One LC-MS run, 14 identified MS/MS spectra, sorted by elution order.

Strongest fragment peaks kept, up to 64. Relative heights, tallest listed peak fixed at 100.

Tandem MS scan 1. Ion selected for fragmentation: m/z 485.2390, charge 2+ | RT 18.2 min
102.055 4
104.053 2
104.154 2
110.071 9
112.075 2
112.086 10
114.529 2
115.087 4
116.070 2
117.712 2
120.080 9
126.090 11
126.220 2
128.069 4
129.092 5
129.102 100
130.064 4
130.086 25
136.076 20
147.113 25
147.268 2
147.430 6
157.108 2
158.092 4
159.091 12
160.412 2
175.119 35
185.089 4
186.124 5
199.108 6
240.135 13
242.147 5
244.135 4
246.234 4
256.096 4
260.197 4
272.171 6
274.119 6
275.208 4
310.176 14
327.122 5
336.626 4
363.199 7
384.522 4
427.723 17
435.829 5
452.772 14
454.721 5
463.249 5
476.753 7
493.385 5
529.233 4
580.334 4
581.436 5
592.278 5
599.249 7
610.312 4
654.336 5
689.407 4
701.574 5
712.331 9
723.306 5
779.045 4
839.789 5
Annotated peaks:
y1 +K: 147.113
y2 +Y: 310.176
y4 +C[+57.0215]E: 599.249
y5 +L: 712.331
y1-H2O: 129.102
y1-NH3: 130.086
b2-H2O: 240.135
a1: 102.055
immonium Y: 136.076
Call: EKLC[+57.0215]EYK (0.95)
Modifications: carbamidomethylation on C4
Formula: C42H68N10O14S
Monoisotopic mass: 968.4637 Da
Matched intensity: 41%

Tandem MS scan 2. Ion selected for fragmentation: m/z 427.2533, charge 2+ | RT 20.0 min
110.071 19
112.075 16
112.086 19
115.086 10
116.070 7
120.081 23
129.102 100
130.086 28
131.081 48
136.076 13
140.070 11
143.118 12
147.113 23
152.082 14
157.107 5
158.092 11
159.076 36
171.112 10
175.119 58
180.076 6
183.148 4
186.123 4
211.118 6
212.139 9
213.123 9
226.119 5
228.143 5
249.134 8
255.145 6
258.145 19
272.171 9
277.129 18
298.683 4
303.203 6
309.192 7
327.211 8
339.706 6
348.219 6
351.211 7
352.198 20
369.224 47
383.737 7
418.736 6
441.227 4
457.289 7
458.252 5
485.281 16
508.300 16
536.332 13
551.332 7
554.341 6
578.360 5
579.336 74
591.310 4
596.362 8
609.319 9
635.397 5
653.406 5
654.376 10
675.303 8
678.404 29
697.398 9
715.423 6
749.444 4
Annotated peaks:
y1 +R: 175.119
y2 +P: 272.171
y3 +P: 369.224
y5 +AR: 596.362
y5++: 298.683
y6++ +V: 348.219
y7++ +A: 383.737
b2 +SA: 159.076
b3 +V: 258.145
b5 +AR: 485.281
y1-H2O: 157.107
y1-NH3: 158.092
y2-NH3: 255.145
y3-H2O: 351.211
y3-NH3: 352.198
y4-NH3: 508.300
y5-NH3: 579.336
y6-NH3: 678.404
y6-NH3++: 339.706
y7-NH3: 749.444
a2: 131.081
a5: 457.289
p-NH3++: 418.736
internal AV-CO: 143.118
internal AV: 171.112
internal AR: 228.143
internal VAR: 327.211
immonium R-NH3: 112.086
Call: SAVARPPR (0.99)
Modifications: none
Formula: C36H64N14O10
Monoisotopic mass: 852.4930 Da
Matched intensity: 53%

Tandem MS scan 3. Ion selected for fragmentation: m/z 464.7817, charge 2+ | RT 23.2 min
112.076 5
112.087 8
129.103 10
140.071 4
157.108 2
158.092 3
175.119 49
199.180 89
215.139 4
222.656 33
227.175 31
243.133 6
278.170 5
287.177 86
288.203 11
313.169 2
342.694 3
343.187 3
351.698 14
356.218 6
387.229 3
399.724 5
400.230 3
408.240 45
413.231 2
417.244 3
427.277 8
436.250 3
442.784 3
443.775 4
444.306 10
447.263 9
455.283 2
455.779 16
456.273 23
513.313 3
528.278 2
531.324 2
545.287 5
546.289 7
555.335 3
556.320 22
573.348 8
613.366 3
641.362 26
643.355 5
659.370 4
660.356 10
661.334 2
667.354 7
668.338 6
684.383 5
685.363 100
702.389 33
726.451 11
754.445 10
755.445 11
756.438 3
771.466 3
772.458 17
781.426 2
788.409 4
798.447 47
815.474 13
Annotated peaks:
y1 +R: 175.119
y2 +L: 288.203
y3 +R: 444.306
y4 +E: 573.348
y4++: 287.177
y5 +E: 702.389
y5++: 351.698
y6 +L: 815.474
y6++: 408.240
b2 +LL: 227.175
b3 +E: 356.218
b5 +ER: 641.362
b6 +L: 754.445
y1-H2O: 157.108
y1-NH3: 158.092
y3-NH3: 427.277
y4-H2O: 555.335
y4-NH3: 556.320
y4-H2O++: 278.170
y5-H2O: 684.383
y5-NH3: 685.363
y5-H2O++: 342.694
y5-NH3++: 343.187
y6-NH3: 798.447
y6-NH3++: 399.724
a2: 199.180
a5: 613.366
a6: 726.451
p-H2O++: 455.779
p-NH3++: 456.273
internal LE-CO: 215.139
internal LE: 243.133
internal LEER: 528.278
immonium R-NH3: 112.087
Call: LLEERLR (0.99)
Modifications: none
Formula: C40H73N13O12
Monoisotopic mass: 927.5502 Da
Matched intensity: 80%

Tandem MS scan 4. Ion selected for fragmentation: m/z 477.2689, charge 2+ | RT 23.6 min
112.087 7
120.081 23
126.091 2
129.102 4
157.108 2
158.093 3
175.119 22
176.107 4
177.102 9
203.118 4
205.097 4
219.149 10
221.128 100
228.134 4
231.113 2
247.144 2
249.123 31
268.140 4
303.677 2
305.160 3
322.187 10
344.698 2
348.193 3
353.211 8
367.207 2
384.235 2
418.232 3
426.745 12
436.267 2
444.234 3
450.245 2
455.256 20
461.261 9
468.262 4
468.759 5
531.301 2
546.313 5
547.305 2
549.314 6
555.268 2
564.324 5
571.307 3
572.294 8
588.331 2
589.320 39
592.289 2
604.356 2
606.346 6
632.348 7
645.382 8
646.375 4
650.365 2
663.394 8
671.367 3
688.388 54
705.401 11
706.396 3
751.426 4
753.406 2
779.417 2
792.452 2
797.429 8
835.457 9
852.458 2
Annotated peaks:
y1 +R: 175.119
y2 +F: 322.187
y4 +QR: 606.346
y4++: 303.677
y5++ +V: 353.211
y6++ +F: 426.745
b2 +TF: 249.123
b3 +V: 348.193
b5 +QR: 632.348
b6 +F: 779.417
y1-H2O: 157.108
y1-NH3: 158.093
y2-NH3: 305.160
y3-NH3: 461.261
y4-NH3: 589.320
y5-NH3: 688.388
y5-NH3++: 344.698
y6-NH3: 835.457
y6-NH3++: 418.232
b2-H2O: 231.113
a2: 221.128
a5: 604.356
a6: 751.426
p-H2O++: 468.262
p-NH3++: 468.759
internal FV-CO: 219.149
internal VQ: 228.134
internal FV: 247.144
internal VQR: 384.235
internal FVQR: 531.301
immonium R-NH3: 112.087
immonium F: 120.081
Call: TFVQRFR (0.95)
Modifications: none
Formula: C44H68N14O10
Monoisotopic mass: 952.5243 Da
Matched intensity: 73%

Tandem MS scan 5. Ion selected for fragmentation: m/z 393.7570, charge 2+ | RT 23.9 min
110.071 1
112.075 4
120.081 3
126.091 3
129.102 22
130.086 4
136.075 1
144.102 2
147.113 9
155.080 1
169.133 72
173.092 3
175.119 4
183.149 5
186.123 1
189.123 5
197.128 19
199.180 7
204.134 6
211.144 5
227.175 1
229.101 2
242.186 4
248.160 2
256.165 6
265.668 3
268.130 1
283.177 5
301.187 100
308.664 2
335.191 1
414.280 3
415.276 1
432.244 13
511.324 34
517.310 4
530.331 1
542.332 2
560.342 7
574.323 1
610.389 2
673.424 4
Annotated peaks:
y1 +K: 147.113
y2 +T: 248.160
y3 +S: 335.191
y4 +P: 432.244
y5 +K: 560.342
y6 +L: 673.424
b2 +LL: 227.175
y1-H2O: 129.102
y1-NH3: 130.086
y5-H2O: 542.332
a2: 199.180
Call: LLKPSTK (0.90)
Modifications: none
Formula: C36H67N9O10
Monoisotopic mass: 785.5011 Da
Matched intensity: 19%

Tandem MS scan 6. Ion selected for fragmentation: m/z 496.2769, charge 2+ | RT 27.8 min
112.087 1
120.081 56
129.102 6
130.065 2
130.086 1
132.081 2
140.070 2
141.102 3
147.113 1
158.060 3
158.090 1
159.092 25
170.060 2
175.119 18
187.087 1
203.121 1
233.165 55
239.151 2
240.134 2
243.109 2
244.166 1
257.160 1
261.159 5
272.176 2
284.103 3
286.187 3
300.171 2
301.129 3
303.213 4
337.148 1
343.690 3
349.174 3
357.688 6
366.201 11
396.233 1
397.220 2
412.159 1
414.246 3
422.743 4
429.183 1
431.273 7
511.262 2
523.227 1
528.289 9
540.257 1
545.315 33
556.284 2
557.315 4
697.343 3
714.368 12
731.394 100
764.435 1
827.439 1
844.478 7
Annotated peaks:
y1 +R: 175.119
y2 +K: 303.213
y3 +Q: 431.273
y4 +N: 545.315
y5 +W: 731.394
y5++: 366.201
y6 +I: 844.478
y6++: 422.743
b2 +FI: 261.159
y1-NH3: 158.090
y2-NH3: 286.187
y3-NH3: 414.246
y4-NH3: 528.289
y5-NH3: 714.368
y5-NH3++: 357.688
a2: 233.165
internal NQ: 243.109
internal QK: 257.160
internal IW-CO: 272.176
internal IW: 300.171
internal WN: 301.129
immonium R-NH3: 112.087
immonium F: 120.081
immonium W: 159.092
Call: FIWNQKR (0.99)
Modifications: none
Formula: C47H70N14O10
Monoisotopic mass: 990.5399 Da
Matched intensity: 86%

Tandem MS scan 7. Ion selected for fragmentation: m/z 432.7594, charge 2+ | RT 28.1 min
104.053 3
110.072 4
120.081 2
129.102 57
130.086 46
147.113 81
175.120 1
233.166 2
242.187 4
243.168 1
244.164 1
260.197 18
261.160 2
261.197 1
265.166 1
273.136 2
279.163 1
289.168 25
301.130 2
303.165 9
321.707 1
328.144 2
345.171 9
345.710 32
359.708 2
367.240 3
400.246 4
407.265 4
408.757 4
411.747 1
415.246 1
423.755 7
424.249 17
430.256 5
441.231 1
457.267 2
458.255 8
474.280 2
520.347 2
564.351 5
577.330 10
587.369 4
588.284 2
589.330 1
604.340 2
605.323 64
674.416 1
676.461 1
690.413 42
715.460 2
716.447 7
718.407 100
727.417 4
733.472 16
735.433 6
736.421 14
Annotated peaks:
y1 +K: 147.113
y2 +L: 260.197
y3 +F: 407.265
y4 +I: 520.347
y6 +GR: 733.472
y6++: 367.240
b3 +MGR: 345.171
b4 +I: 458.255
b5 +F: 605.323
b5++: 303.165
b6 +L: 718.407
b6++: 359.708
y1-H2O: 129.102
y1-NH3: 130.086
y2-H2O: 242.187
y2-NH3: 243.168
y6-NH3: 716.447
b3-NH3: 328.144
b4-NH3: 441.231
a5: 577.330
a6: 690.413
p-H2O++: 423.755
p-NH3++: 424.249
internal IF-CO: 233.166
internal IF: 261.160
internal GRIF: 474.280
immonium M: 104.053
immonium F: 120.081
Call: MGRIFLK (0.99)
Modifications: none
Formula: C40H69N11O8S
Monoisotopic mass: 863.5051 Da
Matched intensity: 80%

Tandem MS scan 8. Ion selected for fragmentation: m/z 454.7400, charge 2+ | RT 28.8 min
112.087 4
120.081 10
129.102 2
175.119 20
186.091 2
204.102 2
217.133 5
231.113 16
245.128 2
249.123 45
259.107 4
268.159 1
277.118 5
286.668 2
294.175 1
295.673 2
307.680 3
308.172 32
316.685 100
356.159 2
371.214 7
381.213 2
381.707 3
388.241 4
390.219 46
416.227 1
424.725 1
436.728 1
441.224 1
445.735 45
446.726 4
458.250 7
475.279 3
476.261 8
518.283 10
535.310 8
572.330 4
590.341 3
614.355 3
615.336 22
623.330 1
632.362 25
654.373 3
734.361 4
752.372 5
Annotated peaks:
y1 +R: 175.119
y3 +GR: 388.241
y4 +F: 535.310
y4++: 268.159
y5 +P: 632.362
y5++: 316.685
y6++ +F: 390.219
b2 +EF: 277.118
b6: 734.361
y3-NH3: 371.214
y4-NH3: 518.283
y5-NH3: 615.336
y5-NH3++: 308.172
y6-NH3++: 381.707
b2-H2O: 259.107
b3-H2O: 356.159
a2: 249.123
p-H2O++: 445.735
internal FP-CO: 217.133
internal FP: 245.128
internal PFGR: 458.250
immonium R-NH3: 112.087
immonium F: 120.081
Call: EFPFGRR (0.99)
Modifications: none
Formula: C42H61N13O10
Monoisotopic mass: 907.4664 Da
Matched intensity: 85%

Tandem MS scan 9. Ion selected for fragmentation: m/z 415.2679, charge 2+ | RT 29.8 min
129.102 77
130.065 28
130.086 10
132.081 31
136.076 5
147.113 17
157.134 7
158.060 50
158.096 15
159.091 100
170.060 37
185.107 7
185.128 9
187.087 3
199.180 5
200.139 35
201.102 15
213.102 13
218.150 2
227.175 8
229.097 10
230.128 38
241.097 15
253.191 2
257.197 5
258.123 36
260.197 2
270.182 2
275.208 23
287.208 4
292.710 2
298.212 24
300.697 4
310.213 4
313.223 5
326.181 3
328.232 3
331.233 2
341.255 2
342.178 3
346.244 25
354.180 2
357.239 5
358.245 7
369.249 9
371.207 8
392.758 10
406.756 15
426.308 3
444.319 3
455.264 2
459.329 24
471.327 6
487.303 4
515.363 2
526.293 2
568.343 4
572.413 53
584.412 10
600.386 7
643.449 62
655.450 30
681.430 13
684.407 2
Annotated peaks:
y1 +K: 147.113
y2 +K: 275.208
y3 +A: 346.244
y4 +L: 459.329
y5 +L: 572.413
y6 +A: 643.449
b2 +WA: 258.123
b3 +L: 371.207
y1-H2O: 129.102
y1-NH3: 130.086
y2-H2O: 257.197
y3-H2O: 328.232
a2: 230.128
p-NH3++: 406.756
internal AL-CO: 157.134
internal AL: 185.128
internal LL-CO: 199.180
internal AK: 200.139
internal LL: 227.175
internal ALL: 298.212
internal LAK: 313.223
internal ALLA: 369.249
internal LLAK: 426.308
immonium W: 159.091
Call: WALLAKK (0.99)
Modifications: none
Formula: C41H68N10O8
Monoisotopic mass: 828.5222 Da
Matched intensity: 62%

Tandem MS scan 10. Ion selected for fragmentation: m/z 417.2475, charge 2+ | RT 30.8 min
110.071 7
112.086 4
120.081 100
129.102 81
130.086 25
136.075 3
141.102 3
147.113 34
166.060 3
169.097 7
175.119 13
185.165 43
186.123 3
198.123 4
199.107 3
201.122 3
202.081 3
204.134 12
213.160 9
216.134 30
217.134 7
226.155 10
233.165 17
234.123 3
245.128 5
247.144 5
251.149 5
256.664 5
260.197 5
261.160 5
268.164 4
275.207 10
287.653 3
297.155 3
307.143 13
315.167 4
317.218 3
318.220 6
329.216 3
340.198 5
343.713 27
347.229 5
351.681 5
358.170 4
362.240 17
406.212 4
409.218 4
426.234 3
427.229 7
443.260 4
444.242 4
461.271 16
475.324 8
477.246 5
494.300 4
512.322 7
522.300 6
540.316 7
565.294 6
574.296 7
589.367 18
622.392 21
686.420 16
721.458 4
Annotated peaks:
y1 +K: 147.113
y2 +I: 260.197
y3 +S: 347.229
y4 +N: 461.271
y5 +K: 589.367
y6 +P: 686.420
y6++: 343.713
b2 +FP: 245.128
b5 +KNS: 574.296
b5++: 287.653
y1-H2O: 129.102
y1-NH3: 130.086
y3-H2O: 329.216
y4-H2O: 443.260
y4-NH3: 444.242
a2: 217.134
internal NSI-H2O: 297.155
internal NSI: 315.167
internal PKN: 340.198
internal PKNS: 427.229
internal PKNSI: 540.316
immonium F: 120.081
Call: FPKNSIK (0.99)
Modifications: none
Formula: C39H64N10O10
Monoisotopic mass: 832.4807 Da
Matched intensity: 54%

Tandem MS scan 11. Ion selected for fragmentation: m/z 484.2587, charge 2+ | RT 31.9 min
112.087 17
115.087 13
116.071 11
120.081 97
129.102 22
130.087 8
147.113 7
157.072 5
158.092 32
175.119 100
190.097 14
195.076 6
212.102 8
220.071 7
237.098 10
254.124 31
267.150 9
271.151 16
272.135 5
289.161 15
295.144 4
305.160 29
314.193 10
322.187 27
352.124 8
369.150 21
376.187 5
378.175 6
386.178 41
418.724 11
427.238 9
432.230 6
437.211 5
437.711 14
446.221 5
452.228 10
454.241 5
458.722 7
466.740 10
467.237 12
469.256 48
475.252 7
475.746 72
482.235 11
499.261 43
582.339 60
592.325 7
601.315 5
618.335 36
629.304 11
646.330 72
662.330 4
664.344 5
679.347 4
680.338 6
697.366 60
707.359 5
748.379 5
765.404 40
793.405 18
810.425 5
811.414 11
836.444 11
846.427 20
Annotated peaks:
y1 +R: 175.119
y2 +F: 322.187
y3 +F: 469.256
y4 +L: 582.339
y5 +D: 697.366
y6++ +R: 427.238
b2 +NR: 271.151
b3 +D: 386.178
b4 +L: 499.261
b5 +F: 646.330
b6 +F: 793.405
y1-NH3: 158.092
y2-NH3: 305.160
y3-NH3: 452.228
y5-NH3: 680.338
y6-NH3: 836.444
y6-NH3++: 418.724
b2-NH3: 254.124
b3-NH3: 369.150
b4-NH3: 482.235
b5-NH3: 629.304
a5: 618.335
a6: 765.404
p-H2O++: 475.252
p-NH3++: 475.746
internal FF-CO: 267.150
internal RD: 272.135
internal FF: 295.144
internal DLF: 376.187
immonium R-NH3: 112.087
immonium F: 120.081
Call: NRDLFFR (0.99)
Modifications: none
Formula: C44H66N14O11
Monoisotopic mass: 966.5035 Da
Matched intensity: 77%

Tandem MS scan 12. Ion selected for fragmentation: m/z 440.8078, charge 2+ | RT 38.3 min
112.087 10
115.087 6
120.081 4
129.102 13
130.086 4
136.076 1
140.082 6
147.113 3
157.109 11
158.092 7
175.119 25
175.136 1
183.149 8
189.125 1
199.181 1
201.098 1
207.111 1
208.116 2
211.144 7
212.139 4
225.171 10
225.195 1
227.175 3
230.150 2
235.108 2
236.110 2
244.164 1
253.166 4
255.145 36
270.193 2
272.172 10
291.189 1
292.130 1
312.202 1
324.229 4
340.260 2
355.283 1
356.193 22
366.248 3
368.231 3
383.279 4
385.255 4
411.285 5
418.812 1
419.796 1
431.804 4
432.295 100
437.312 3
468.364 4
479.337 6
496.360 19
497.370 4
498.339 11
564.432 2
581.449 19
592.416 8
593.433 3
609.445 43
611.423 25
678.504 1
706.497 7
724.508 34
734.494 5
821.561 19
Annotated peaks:
y1 +R: 175.119
y2 +P: 272.172
y3 +L: 385.255
y4 +L: 498.339
y5 +L: 611.423
y6 +L: 724.508
b2 +RL: 270.193
b3 +L: 383.279
b4 +L: 496.360
b5 +L: 609.445
b6 +P: 706.497
y1-H2O: 157.109
y1-NH3: 158.092
y2-NH3: 255.145
y3-NH3: 368.231
b2-NH3: 253.166
b3-NH3: 366.248
b4-NH3: 479.337
b5-NH3: 592.416
a3: 355.283
a4: 468.364
a5: 581.449
a6: 678.504
p-H2O++: 431.804
p-NH3++: 432.295
internal LP-CO: 183.149
internal LL-CO: 199.181
internal LP: 211.144
internal LL: 227.175
internal LLP: 324.229
internal LLL: 340.260
internal LLLP: 437.312
immonium R-NH3: 112.087
Call: RLLLLPR (0.99)
Modifications: none
Formula: C41H77N13O8
Monoisotopic mass: 879.6018 Da
Matched intensity: 76%

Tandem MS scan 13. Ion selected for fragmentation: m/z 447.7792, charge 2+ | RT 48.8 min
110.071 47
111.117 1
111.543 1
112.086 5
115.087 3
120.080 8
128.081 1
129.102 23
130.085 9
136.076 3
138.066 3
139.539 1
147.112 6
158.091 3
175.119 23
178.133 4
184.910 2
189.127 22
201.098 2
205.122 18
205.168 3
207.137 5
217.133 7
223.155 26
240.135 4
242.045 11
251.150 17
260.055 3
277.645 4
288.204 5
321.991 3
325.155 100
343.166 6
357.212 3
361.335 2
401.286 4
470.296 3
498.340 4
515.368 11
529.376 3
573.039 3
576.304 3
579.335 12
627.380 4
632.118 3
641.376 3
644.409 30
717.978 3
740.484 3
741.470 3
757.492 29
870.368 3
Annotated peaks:
y1 +R: 175.119
y2 +L: 288.204
y4 +KV: 515.368
y5 +E: 644.409
y6 +L: 757.492
b2 +HL: 251.150
y1-NH3: 158.091
y4-NH3: 498.340
y5-NH3: 627.380
a2: 223.155
internal EKV: 357.212
internal LEKV: 470.296
immonium H: 110.071
immonium R-NH3: 112.086
Call: HLEKVLR (0.98)
Modifications: none
Formula: C40H71N13O10
Monoisotopic mass: 893.5447 Da
Matched intensity: 41%

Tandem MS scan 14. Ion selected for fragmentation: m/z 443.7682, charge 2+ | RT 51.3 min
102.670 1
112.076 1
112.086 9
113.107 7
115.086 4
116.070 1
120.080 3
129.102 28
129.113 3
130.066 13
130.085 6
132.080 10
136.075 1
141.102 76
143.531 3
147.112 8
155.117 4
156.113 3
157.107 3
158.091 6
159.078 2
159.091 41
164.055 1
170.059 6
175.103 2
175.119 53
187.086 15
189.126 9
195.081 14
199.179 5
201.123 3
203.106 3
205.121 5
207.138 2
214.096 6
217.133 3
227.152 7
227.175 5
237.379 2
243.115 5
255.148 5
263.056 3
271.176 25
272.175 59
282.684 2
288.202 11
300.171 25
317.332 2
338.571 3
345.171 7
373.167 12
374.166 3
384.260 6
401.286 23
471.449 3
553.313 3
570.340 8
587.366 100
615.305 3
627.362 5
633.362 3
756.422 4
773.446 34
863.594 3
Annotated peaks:
y1 +R: 175.119
y2 +I: 288.202
y3 +I: 401.286
y4 +W: 587.366
y5 +W: 773.446
b2 +IW: 300.171
y1-H2O: 157.107
y1-NH3: 158.091
y2-NH3: 271.176
y3-NH3: 384.260
y4-NH3: 570.340
y5-NH3: 756.422
a2: 272.175
internal II-CO: 199.179
internal II: 227.175
internal WW-CO: 345.171
internal WW: 373.167
immonium R-NH3: 112.086
immonium R: 129.113
immonium W: 159.091
Call: IWWIIR (0.99)
Modifications: none
Formula: C46H67N11O7
Monoisotopic mass: 885.5225 Da
Matched intensity: 60%

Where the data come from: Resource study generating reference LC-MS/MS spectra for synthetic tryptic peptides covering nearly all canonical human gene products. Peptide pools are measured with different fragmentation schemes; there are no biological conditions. The sample: run type: standard. Ions fragmented via HCD. The sample consists of synthetic peptides.